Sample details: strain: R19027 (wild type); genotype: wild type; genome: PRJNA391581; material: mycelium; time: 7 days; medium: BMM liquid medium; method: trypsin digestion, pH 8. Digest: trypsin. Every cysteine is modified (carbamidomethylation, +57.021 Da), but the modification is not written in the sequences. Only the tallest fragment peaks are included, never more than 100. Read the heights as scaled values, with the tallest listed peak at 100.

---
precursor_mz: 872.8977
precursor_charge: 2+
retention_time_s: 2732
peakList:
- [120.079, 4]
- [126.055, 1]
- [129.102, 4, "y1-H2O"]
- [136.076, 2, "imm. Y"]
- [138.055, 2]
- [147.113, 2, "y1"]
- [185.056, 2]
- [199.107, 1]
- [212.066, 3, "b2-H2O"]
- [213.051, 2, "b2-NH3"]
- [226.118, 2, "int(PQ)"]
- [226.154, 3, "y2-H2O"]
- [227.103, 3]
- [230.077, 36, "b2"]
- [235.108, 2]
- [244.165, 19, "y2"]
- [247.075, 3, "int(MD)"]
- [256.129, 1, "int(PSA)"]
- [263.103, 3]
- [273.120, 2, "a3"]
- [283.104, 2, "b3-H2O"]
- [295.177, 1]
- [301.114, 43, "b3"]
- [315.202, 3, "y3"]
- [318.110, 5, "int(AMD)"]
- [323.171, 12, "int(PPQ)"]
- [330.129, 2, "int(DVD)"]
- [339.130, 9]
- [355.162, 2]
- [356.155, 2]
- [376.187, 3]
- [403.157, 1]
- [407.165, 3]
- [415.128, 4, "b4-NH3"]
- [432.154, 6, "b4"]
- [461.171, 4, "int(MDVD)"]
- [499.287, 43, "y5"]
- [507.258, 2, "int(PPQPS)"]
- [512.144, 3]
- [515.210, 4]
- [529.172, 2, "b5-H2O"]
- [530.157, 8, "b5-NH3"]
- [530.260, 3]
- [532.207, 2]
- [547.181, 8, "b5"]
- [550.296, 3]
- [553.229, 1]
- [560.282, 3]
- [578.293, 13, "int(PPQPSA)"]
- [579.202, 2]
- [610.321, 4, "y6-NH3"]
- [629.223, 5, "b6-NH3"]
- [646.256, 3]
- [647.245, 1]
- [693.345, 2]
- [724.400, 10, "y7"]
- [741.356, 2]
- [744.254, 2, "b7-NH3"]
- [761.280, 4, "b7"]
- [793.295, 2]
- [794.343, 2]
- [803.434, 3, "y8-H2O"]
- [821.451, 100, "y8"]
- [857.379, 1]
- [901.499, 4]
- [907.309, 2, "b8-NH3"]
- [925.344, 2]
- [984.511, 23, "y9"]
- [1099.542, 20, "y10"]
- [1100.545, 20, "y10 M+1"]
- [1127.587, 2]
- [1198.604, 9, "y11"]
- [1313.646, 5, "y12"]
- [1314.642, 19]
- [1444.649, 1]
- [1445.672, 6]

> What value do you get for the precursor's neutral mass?
A neutral mass of 1743.781 Da follows from (m/z − 1.00728) × 2.

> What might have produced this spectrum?
- DNAMDVDYPPQPSAPK: 99%